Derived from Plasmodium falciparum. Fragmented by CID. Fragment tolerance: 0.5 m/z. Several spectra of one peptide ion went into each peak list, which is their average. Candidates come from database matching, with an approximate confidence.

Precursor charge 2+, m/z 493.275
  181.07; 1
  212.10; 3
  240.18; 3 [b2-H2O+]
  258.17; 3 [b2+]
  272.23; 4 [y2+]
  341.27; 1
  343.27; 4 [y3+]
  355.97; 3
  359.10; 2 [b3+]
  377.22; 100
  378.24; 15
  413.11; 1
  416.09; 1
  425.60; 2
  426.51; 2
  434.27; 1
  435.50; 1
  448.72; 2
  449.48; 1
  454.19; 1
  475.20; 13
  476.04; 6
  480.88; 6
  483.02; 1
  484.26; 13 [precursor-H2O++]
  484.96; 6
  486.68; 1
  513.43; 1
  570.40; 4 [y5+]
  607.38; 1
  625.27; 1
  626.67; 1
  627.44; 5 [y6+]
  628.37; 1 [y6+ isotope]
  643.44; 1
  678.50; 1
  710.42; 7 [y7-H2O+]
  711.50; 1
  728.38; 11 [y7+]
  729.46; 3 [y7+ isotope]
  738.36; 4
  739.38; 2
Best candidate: K[+42.0106]STGGK[+42.0106]APR (likely, 70%); [+42.0106]-KSTGGK[+42.0106]APR (unlikely, 30%)
The fragments leave the site open.